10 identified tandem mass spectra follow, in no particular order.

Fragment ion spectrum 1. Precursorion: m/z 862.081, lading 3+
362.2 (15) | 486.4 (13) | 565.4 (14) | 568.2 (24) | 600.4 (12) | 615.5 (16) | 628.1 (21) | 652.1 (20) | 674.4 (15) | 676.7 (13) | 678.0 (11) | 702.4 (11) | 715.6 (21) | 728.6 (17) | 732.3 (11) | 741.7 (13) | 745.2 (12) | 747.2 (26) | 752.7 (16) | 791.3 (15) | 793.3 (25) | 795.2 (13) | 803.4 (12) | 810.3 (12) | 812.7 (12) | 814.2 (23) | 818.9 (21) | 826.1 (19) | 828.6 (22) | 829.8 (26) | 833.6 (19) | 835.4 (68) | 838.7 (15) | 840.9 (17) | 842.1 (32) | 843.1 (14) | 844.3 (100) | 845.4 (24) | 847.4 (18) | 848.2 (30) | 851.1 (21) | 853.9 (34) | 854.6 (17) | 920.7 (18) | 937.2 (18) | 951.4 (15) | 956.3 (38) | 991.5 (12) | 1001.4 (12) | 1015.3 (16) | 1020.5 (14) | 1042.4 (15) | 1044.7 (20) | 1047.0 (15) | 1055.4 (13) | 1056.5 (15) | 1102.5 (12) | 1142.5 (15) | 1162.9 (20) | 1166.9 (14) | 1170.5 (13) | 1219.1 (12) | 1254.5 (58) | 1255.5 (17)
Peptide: SPGHAYVEGDASSASYFLAGAAITGGK 90%
Theoretical neutral mass: 2583.2241 Da
Matched intensity: 17%
Assigned peaks:
y4+: 362.2
y8+: 674.4
y9+: 745.2
y18++: 844.3
b18++: 920.7
y20++: 937.2
b19++: 956.3

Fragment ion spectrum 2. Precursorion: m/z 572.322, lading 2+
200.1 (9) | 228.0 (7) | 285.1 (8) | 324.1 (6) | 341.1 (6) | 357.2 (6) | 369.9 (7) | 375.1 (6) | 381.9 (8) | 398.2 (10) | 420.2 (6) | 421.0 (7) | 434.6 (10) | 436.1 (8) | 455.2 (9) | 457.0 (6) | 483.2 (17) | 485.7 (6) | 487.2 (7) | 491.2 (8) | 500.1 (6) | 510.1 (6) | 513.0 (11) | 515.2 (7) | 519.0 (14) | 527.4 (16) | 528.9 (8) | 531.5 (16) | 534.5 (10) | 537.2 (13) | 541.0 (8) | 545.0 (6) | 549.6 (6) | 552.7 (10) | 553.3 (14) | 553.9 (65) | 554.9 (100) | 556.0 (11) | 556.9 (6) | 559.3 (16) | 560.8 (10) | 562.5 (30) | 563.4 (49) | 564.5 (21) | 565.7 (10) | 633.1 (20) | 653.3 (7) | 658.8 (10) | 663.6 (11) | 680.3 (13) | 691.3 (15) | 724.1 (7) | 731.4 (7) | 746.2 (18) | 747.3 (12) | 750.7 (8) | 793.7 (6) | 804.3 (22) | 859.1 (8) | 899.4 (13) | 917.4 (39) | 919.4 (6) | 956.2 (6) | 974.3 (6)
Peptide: VANIIAAASEGK 99%
Theoretical neutral mass: 1142.6295 Da
Matched intensity: 18%
Assigned peaks:
b3+: 285.1
b4+: 398.2
y4+: 420.2
a5+: 483.2
y10++: 487.2
y5+: 491.2
prec-H2O++: 563.4
y7+: 633.1
b7+: 653.3
b8+: 724.1
y8+: 746.2

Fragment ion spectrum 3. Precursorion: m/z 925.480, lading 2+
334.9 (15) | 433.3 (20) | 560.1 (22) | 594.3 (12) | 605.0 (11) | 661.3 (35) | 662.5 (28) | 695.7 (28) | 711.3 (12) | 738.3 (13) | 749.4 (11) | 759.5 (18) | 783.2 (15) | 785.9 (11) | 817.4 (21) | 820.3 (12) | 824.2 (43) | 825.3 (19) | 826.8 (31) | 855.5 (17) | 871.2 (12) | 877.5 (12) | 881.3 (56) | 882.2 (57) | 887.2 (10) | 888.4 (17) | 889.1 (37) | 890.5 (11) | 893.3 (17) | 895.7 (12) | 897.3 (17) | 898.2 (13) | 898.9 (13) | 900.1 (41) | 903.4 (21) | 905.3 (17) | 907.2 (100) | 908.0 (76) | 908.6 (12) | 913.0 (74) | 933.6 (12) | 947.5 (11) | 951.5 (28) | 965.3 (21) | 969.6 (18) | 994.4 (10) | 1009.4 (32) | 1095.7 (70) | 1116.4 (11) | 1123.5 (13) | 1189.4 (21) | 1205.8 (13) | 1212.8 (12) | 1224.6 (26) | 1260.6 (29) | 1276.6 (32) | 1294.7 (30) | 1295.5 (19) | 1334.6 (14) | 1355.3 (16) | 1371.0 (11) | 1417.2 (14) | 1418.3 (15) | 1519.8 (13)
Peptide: SIIELAQTLGYEVEER 99%
Theoretical neutral mass: 1848.9469 Da
Matched intensity: 29%
Assigned peaks:
y3+: 433.3
y5+: 661.3
b7-NH3+: 738.3
y6+: 824.2
y6+ 13C: 825.3
y7+: 881.3
y15++: 882.2
b9-H2O+: 951.5
b9+: 969.6
y8+: 994.4
y9+: 1095.7
b11+: 1189.4
y11+: 1294.7
y11+ 13C: 1295.5

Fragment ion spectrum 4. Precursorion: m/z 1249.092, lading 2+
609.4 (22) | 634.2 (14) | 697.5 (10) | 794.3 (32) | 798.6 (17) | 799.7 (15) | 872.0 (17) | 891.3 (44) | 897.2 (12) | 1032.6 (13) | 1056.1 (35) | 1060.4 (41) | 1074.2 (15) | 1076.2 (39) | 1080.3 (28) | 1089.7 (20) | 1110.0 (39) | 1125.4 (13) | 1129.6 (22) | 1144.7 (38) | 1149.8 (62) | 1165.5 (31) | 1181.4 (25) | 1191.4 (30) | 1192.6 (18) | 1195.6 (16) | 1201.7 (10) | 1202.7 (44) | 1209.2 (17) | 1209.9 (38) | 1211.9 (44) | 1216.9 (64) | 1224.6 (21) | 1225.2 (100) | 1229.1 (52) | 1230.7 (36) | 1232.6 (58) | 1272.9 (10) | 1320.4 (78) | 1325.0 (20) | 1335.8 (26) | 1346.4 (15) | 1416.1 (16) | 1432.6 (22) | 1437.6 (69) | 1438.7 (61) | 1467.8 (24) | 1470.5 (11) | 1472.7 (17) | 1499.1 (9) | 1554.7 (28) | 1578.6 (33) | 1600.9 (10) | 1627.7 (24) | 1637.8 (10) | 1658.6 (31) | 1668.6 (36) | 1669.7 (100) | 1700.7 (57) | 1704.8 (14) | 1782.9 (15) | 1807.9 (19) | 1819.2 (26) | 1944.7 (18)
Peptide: SLADDLTIDADGHIYVTDTYNGK 90%
Theoretical neutral mass: 2496.1656 Da
Matched intensity: 17%
Assigned peaks:
y6+: 697.5
y16++: 891.3
y8+: 897.2
y19++: 1056.1
y9+: 1060.4
b14+: 1437.6
b14+ 13C: 1438.7
b15+: 1600.9
y15+: 1668.6
b17-H2O+: 1782.9

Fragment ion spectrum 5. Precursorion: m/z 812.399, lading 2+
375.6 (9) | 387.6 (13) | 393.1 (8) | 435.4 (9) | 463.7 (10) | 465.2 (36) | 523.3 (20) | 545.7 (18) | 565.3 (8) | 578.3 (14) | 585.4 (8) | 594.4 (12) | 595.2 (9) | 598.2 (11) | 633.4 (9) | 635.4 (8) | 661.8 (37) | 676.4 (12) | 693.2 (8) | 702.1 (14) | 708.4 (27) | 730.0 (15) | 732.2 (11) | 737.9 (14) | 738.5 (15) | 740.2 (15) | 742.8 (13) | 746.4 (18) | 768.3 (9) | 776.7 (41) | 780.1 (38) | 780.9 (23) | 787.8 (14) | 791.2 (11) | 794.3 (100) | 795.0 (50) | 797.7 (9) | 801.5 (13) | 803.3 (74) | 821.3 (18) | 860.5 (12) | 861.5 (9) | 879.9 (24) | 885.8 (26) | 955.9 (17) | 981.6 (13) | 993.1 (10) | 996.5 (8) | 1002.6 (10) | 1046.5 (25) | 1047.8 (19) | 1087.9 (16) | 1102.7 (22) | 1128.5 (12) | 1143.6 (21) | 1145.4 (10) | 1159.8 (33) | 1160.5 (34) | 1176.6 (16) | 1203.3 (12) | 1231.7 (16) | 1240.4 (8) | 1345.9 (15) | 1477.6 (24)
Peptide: DDAYLDQPALEFVK 99%
Theoretical neutral mass: 1622.7828 Da
Matched intensity: 19%
Assigned peaks:
y3+: 393.1
b4+: 465.2
b5+: 578.3
y5+: 635.4
y11++: 661.8
b6+: 693.2
b7+: 821.3
y9+: 1046.5
y10+: 1159.8
b11+: 1231.7
b13+: 1477.6

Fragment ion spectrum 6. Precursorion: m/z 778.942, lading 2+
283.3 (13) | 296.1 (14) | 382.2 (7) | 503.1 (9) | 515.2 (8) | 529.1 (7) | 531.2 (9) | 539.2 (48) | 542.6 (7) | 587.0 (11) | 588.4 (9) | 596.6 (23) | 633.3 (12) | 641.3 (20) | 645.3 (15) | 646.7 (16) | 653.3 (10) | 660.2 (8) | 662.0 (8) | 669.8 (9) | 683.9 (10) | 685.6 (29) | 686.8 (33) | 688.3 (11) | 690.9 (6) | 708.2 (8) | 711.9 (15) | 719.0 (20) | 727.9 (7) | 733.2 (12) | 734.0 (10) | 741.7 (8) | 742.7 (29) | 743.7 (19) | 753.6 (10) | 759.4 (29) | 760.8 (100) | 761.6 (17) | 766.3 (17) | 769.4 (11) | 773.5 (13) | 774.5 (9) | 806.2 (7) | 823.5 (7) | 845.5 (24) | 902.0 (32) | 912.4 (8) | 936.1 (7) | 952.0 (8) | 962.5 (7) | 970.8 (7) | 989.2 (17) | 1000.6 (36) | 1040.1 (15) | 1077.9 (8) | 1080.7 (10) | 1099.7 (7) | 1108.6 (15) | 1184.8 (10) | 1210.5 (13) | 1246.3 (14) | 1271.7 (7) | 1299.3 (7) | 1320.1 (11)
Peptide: SLSVAVVGAGAGGIAATR 90%
Theoretical neutral mass: 1555.8682 Da
Matched intensity: 19%
Assigned peaks:
y5+: 531.2
b6-H2O+: 539.2
y6+: 588.4
y7+: 645.3
b9-H2O+: 766.3
y9+: 773.5
b10-H2O+: 823.5
b11+: 912.4
y12+: 1000.6
y13+: 1099.7
b15+: 1210.5

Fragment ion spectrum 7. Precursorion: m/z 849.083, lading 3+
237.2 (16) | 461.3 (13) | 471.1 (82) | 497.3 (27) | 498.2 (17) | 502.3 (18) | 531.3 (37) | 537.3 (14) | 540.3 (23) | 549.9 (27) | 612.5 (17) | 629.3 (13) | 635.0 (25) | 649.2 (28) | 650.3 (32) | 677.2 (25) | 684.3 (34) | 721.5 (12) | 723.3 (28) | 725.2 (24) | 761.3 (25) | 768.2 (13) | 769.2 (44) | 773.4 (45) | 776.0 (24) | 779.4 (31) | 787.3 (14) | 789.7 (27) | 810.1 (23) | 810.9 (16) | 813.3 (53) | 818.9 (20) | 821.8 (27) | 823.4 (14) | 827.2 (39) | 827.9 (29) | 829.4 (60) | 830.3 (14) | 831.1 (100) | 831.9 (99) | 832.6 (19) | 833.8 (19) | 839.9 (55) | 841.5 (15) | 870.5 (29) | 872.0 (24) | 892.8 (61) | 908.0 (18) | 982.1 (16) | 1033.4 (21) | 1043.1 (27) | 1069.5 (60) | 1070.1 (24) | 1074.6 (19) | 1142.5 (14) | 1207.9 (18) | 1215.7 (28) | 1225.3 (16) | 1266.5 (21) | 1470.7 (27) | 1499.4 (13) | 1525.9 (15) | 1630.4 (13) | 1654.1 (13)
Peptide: ELDLTHEIQATDASEIEIENFK 90%
Theoretical neutral mass: 2544.2231 Da
Matched intensity: 22%
Assigned peaks:
b4+: 471.1
y4+: 537.3
b9++: 540.3
y5+: 650.3
b12++: 684.3
y6-H2O+: 761.3
y6+: 779.4
b15++: 827.2
y7+: 892.8
b19++: 1069.5

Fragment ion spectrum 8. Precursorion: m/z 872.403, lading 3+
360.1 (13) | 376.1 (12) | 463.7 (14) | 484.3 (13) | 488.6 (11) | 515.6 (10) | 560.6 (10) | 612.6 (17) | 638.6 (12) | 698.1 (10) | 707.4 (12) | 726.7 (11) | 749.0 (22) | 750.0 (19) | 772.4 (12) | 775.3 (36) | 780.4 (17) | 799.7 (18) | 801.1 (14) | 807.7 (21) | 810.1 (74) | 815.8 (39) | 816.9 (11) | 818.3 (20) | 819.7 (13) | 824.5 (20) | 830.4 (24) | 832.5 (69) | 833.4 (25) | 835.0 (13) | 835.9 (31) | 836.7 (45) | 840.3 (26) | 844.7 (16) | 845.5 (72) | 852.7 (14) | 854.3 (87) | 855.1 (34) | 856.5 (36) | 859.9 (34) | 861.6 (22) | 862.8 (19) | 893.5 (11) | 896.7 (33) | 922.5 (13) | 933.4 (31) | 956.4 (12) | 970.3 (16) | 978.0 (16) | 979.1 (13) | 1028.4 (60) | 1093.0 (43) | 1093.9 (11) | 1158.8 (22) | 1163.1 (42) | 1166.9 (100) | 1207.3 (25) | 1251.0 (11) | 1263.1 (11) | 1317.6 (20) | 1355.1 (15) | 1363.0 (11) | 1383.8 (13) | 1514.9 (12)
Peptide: VAIFETYQQTDSEFLNDENSHK 90%
Theoretical neutral mass: 2614.1823 Da
Matched intensity: 27%
Assigned peaks:
y20+++: 815.8
b7+: 824.5
b14++: 830.4
y14++: 832.5
y15++: 896.7
y8+: 956.4
y16++: 978.0
y17++: 1028.4
y18++: 1093.0
y19++ or b20++: 1166.9
b12+: 1383.8

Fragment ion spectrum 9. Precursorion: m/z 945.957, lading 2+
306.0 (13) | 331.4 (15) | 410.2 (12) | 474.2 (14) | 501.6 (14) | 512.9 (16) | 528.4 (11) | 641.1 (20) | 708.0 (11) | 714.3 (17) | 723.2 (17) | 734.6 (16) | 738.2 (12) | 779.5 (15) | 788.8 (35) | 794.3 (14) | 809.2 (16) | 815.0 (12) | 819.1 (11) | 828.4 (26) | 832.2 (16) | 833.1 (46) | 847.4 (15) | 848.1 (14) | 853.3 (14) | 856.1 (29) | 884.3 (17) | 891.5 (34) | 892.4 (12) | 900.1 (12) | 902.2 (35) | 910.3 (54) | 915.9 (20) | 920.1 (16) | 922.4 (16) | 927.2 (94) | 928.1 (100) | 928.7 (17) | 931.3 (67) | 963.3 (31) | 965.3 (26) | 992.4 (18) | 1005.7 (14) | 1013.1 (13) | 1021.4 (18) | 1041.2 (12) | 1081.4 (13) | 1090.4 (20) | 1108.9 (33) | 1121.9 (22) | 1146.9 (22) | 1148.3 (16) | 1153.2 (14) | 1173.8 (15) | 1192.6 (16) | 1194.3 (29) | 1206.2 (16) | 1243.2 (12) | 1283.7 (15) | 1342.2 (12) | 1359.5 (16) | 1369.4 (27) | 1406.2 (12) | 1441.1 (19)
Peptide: FVEFYGQGMSALSLADR 90%
Theoretical neutral mass: 1889.8982 Da
Matched intensity: 8%
Assigned peaks:
y4+: 474.2
b7-H2O+: 853.3
b8-H2O+: 910.3
y9+: 963.3

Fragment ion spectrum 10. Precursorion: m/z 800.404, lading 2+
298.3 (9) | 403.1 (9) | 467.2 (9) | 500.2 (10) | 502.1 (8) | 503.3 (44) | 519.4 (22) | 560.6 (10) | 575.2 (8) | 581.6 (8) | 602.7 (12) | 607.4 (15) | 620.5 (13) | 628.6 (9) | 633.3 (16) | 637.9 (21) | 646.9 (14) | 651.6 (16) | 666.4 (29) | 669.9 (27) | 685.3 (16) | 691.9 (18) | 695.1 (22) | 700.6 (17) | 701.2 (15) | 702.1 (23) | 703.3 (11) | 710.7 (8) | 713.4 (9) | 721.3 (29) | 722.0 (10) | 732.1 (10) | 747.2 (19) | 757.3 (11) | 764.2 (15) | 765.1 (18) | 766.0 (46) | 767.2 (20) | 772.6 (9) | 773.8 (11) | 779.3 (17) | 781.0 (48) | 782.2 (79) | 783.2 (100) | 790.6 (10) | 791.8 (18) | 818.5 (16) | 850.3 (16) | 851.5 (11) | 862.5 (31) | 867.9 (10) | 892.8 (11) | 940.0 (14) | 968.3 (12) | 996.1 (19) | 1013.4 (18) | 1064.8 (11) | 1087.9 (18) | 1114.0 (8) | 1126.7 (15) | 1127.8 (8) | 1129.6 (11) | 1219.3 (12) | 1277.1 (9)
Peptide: EASSVLYIAFGSEAR 90%
Theoretical neutral mass: 1598.7940 Da
Matched intensity: 13%
Assigned peaks:
y5-NH3+: 502.1
y5+: 519.4
y6+: 666.4
y13++: 700.6
prec-H2O++: 791.8
y8+: 850.3
y9+: 1013.4
y10+: 1126.7
y10+ 13C: 1127.8

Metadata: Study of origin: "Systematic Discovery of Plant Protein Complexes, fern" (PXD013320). The origin of the sample is Ceratopteris richardii. The peptides come from proteins digested with trypsin. These spectra were measured on Orbitrap Fusion. MS2 resolution: low (0.5 m/z tolerance).